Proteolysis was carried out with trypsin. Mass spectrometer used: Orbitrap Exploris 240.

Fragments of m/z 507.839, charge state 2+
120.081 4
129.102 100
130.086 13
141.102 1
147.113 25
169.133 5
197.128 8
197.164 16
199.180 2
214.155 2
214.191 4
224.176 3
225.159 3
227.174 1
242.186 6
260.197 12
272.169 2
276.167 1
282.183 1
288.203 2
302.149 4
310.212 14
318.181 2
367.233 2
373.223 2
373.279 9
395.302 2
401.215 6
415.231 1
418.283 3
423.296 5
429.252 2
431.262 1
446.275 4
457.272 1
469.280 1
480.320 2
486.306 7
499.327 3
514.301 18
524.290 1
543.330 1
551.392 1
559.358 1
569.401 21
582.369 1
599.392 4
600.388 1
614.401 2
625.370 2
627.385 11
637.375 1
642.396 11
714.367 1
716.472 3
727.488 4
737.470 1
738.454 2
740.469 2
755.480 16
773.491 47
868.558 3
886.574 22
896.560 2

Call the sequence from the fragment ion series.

Precursor m/z 507.839 at 2+ works out to 1013.663 Da neutral mass.

y ladder as read from the C-terminus, with water plus a proton (19.018) as the base:
y1 147.113: +128.095 = K
y2 260.197: +113.084 = L/I
y3 373.279: +113.082 = L/I
y5 569.401: +196.122 = perhaps P + V (order unknown)
y6 716.472: +147.071 = F
y7 773.491: +57.019 = G
y8 886.574: +113.083 = L/I
Mass difference, last y ion to MH+: 128.10 = K

b series, read from the N-terminus, beginning at a proton (1.007):
b2 242.186: +241.179 = perhaps K + L/I (order unknown)
b4 446.275: +204.089 = perhaps F + G (order unknown)
b5 543.330: +97.055 = P
b6 642.396: +99.066 = V
b7 755.480: +113.084 = L/I
b8 868.558: +113.078 = L/I
Delta mass, final b ion to full peptide (MH+ minus water): 128.10 = K

The peptide comes out as KIGFPVLIK, calculated mass 1013.664 Da. The mass differences alone cannot distinguish L from I.

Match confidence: firm, 99%
Fragment matches:
- 129.102: y1-H2O
- 773.491: y7
- 147.113: y1
- 886.574: y8
- 569.401: y5
- 755.480: b7
- 310.212: internal PVL
- 130.086: y1-NH3
- 260.197: y2
- 642.396: b6
- 373.279: y3
- 197.128: internal PV
- 401.215: internal GFPV
- 242.186: b2
- 423.296: internal PVLI
- 169.133: internal PV-CO
- 214.191: a2
- 302.149: internal GFP
- 120.081: F immonium
- 727.488: a7
- 446.275: b4
- 224.176: b2-H2O
- 868.558: b8
- 225.159: b2-NH3
- 499.327: parent-NH3++
- 418.283: a4
- 716.472: y6
- 738.454: b7-NH3
- 318.181: internal IGF
- 625.370: b6-NH3
- 199.180: internal LI-CO
- 429.252: b4-NH3
- 272.169: b5++
- 614.401: a6
- 543.330: b5
- 415.231: internal IGFP
- 737.470: b7-H2O
- 282.183: b3-NH3
- 227.174: internal LI